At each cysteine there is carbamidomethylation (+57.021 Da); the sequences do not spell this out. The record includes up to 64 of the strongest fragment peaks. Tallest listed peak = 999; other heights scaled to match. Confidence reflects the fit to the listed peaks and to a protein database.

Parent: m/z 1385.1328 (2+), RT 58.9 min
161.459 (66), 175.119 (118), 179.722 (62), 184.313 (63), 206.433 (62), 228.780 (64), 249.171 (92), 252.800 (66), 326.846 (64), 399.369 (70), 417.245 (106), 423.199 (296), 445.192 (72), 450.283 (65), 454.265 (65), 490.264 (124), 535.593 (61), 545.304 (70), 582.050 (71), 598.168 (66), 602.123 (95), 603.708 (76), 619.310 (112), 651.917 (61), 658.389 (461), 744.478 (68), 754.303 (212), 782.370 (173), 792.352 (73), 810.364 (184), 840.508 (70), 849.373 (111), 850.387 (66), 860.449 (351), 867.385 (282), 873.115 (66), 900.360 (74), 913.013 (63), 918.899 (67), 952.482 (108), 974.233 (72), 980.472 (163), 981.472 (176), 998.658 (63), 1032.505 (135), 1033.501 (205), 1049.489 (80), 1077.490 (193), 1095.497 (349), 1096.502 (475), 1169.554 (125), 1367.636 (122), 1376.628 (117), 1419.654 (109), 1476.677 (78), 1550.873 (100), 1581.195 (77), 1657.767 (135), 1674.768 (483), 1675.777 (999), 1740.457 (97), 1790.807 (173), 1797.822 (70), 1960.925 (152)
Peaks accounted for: y1 = 175.119, y3 = 417.245, y4 = 545.304, y5 = 658.389, y7 = 860.449, y9 = 1032.505, y10 = 1169.554, y12 = 1419.654, y13 = 1476.677, y15 = 1674.768, b7 = 810.364, b8 = 867.385, b9 = 980.472, b10 = 1095.497, b7-H2O = 792.352, b8-H2O = 849.373, b10-H2O = 1077.490, a7 = 782.370, precursor-NH3++ = 1376.628, int(HGID) = 423.199, int(ISDE) = 445.192, b9 isotope = 981.472, b10 isotope = 1096.502
Proposed sequence: EVISDEHGIDPTGSYHGDSDLQLER, probability 99%
Intensity explained: 51%

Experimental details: Organism of origin: Homo sapiens. Experimental condition: clinical group: histologically normal; time: fetal; material: brain; extract: basic reversed-phase peptide fractionation; method: basic reversed-phase fractionation, LTQ Orbitrap Elite; fraction: 01. Fragmentation was carried out by HCD.